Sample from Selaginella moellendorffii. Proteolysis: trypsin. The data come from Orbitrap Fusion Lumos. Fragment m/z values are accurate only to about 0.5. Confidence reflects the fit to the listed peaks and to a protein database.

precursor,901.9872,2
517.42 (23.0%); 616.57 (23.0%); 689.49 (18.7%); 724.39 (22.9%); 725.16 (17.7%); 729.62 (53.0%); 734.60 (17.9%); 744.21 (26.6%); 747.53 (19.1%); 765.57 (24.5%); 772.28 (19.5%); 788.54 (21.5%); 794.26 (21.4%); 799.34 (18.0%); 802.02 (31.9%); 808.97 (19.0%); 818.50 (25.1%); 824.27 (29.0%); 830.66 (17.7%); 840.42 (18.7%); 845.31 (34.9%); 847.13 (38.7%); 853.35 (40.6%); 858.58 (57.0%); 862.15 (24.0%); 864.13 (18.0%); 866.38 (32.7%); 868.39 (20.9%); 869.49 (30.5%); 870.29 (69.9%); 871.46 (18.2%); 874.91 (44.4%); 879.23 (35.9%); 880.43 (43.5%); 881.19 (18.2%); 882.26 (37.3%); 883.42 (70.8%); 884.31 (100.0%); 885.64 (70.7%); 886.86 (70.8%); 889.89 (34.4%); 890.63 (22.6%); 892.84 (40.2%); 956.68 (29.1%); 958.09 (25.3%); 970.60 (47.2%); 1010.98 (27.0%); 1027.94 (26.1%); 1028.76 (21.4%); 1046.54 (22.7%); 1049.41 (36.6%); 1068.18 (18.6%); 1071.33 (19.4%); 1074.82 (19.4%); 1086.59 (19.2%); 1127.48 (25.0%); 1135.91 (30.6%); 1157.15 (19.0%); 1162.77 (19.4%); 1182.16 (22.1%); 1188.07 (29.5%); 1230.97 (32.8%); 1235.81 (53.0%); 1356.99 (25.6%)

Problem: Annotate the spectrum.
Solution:
- y4, 517.42
- y5, 616.57
- y6, 729.62
- y8, 885.64
- y9, 956.68
- y10, 1027.94
- y14, 1356.99
- y16^2+, 802.02
- b12, 1074.82
- p-18^2+, 892.84
- y10 isotope, 1028.76

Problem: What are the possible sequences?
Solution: ISVM(ox)GGSQAAGVLVQIEK (0.99)